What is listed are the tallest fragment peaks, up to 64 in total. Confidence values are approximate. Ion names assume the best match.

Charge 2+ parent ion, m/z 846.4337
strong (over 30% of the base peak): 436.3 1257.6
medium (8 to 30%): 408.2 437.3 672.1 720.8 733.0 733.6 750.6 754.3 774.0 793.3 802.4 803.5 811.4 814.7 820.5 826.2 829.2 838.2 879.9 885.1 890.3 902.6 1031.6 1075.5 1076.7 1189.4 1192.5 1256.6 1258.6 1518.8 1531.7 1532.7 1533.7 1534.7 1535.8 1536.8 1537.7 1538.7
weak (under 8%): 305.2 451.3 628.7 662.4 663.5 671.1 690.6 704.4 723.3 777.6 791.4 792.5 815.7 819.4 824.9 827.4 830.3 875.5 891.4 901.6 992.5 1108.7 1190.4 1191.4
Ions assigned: y7 = 802.4 | y8 +V = 901.6 | y8 2+ = 451.3 | y11 +PEE = 1256.6 | y11 2+ = 628.7 | b1 +[+304.2071]-M = 436.3 | b3 +PE = 662.4 | b4 +E = 791.4 | b5 +V = 890.3 | a1 = 408.2 | a7 = 1075.5 | b1 iso1 = 437.3 | b5 iso1 = 891.4
Rank 1: [+304.2071]-MPEEVVNAVEDR, 90%
PTMs: a TMTpro tag on the N-terminus; Elemental formula: C65[13C]7H119N17[15N]2O25S; Theoretical neutral mass: 1690.8521 Da; Precursor error: +0.5 ppm; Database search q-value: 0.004; Source protein: Repulsive guidance molecule BMP co-receptor a (Rgma, D4A188); Protein positions: 297-308; Species: Rattus norvegicus; Neutral mass: 1690.853 Da

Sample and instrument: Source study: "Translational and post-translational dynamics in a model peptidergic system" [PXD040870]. The biological source of the sample is Rattus norvegicus. Recorded for this sample: strain: Sprague Dawley; material: supraoptic nucleus (neuronal cell bodies); group: treatments mixed within TMT plex: control and 48 h water deprivation; fraction: 12. Protease: trypsin. Fragmentation: CID; instrument: Orbitrap Fusion Lumos. Fragments were measured at unit resolution, so match them within 0.5 m/z.